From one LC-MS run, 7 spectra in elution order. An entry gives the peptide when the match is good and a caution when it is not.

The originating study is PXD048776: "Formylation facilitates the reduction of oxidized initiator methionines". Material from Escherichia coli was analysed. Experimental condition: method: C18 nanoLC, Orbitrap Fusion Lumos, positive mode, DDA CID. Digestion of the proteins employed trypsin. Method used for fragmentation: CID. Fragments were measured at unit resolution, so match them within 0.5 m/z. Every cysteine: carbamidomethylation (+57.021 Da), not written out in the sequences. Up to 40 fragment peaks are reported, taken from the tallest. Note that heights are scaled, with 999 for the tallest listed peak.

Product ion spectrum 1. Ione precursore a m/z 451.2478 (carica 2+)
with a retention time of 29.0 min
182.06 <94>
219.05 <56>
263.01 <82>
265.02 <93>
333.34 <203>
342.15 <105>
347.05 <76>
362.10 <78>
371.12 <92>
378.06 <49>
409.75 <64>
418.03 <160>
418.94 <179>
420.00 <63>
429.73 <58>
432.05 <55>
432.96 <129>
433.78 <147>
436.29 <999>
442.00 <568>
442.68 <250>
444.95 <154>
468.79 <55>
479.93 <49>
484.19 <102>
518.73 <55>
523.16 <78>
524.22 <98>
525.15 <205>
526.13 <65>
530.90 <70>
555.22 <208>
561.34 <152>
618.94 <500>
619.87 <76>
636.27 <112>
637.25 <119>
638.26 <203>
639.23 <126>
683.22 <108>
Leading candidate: FAQAIH[+15.9949]AK (0.60) / something unlisted (0.40)
Explained peaks: {"y3": 371.12, "y4": 484.19, "y5": 555.22, "y6": 683.22, "y6++": 342.15, "b2": 219.05, "b3": 347.05, "b4": 418.03, "precursor-H2O++": 442.00}

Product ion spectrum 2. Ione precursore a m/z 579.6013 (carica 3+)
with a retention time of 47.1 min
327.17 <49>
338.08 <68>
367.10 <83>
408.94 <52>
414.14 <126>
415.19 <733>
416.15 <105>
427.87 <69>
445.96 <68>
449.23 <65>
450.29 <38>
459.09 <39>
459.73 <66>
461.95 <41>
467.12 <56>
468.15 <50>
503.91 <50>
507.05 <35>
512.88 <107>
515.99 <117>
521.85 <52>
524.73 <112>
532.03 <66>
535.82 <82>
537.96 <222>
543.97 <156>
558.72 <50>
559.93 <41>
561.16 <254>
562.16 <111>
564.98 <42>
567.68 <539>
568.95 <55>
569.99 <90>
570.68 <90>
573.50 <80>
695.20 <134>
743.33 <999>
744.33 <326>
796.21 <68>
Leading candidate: GELH[+15.9949]CVGATTLDEYR (0.35) / something unlisted (0.65)
Explained peaks: {"y2": 338.08, "y3": 467.12, "y5": 695.20, "y6": 796.21, "b10++": 521.85, "b10-H2O++ or y9++": 512.88, "precursor-H2O+++": 573.50}

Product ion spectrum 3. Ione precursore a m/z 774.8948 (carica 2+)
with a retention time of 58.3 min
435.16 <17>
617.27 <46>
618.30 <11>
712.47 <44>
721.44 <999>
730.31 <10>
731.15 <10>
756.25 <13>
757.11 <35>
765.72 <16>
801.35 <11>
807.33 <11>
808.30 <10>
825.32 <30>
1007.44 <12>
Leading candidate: TPVGNTAAICIYP[+15.9949]R (0.30) / something unlisted (0.70)
Explained peaks: {"b8": 712.47, "b9": 825.32, "y11-H2O++": 617.27}

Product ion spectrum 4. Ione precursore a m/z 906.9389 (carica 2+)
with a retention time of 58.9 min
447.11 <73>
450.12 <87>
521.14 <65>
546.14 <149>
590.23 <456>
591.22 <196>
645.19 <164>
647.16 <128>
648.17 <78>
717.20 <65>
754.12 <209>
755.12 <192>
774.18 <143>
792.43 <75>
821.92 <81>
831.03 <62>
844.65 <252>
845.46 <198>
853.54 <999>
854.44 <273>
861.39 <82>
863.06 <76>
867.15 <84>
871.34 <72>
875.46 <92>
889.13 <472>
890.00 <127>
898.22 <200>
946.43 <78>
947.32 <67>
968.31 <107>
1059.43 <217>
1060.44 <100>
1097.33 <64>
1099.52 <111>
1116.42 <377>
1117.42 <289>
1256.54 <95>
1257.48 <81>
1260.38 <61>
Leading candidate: AIAVQAYQTLGCAGM[+31.9898]AR (0.35) / something unlisted (0.65)
Explained peaks: {"y7": 754.12, "y8": 867.15, "y9": 968.31, "y16++": 871.34, "b7": 717.20, "b9": 946.43, "b10": 1059.43, "b11": 1116.42, "b11-NH3": 1099.52, "b10 M+1": 1060.44, "b11 M+1": 1117.42}

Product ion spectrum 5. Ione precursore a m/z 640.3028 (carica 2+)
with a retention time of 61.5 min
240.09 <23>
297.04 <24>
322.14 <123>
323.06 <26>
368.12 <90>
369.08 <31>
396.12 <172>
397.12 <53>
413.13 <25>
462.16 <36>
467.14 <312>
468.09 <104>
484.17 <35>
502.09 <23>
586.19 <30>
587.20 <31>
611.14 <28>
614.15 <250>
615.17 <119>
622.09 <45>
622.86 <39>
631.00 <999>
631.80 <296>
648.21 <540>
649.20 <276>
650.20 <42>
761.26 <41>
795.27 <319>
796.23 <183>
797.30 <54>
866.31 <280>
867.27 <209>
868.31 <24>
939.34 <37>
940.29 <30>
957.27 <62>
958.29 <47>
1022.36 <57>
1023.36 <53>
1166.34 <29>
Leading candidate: IGANM[+31.9898]IWDAEK (0.35) / something unlisted (0.65)
Explained peaks: {"y4": 462.16, "y5": 648.21, "y6": 761.26, "y10": 1166.34, "b5-NH3": 502.09, "b6-H2O": 614.15, "precursor-H2O++": 631.00, "b6-H2O M+1": 615.17, "y5 M+1": 649.20}

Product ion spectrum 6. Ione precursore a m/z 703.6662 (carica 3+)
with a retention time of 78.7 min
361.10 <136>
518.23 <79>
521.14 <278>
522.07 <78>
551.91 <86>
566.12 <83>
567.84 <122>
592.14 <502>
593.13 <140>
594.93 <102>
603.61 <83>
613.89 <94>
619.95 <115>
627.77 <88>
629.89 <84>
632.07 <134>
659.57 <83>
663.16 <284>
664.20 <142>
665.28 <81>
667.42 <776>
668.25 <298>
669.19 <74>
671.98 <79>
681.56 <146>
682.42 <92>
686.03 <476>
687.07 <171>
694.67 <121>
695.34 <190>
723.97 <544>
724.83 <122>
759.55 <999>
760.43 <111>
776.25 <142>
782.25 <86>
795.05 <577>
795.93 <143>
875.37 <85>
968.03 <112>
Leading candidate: LP[+15.9949]SCGFSAQAVQALAACGER (0.35) / something unlisted (0.65)
Explained peaks: {"y3": 361.10, "y4": 521.14, "y5": 592.14, "y6": 663.16, "y7": 776.25, "b10++": 518.23, "b11++": 567.84, "b13++": 667.42, "b14++": 723.97, "b15++": 759.55, "b16++": 795.05, "b19++": 968.03, "y4 M+1": 522.07, "y5 M+1": 593.13, "y6 M+1": 664.20}

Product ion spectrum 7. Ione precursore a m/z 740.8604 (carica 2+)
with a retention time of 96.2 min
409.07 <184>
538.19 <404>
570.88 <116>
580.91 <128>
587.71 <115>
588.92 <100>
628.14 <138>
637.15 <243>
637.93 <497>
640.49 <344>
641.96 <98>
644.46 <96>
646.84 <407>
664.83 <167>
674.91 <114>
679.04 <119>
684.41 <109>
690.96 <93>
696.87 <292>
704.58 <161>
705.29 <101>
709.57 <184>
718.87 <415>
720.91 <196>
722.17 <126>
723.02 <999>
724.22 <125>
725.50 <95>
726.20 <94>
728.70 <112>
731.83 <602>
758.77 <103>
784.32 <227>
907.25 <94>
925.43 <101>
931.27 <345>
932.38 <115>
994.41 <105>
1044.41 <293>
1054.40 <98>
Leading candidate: TSTFLM[+15.9949]FVEYAR (0.99)
Explained peaks: {"y3": 409.07, "y4": 538.19, "y5": 637.15, "y6": 784.32, "y7": 931.27, "y8": 1044.41, "y10++": 646.84, "b6-H2O": 679.04, "b8-H2O": 925.43, "b9-H2O": 1054.40, "precursor-H2O++": 731.83, "y7 M+1": 932.38}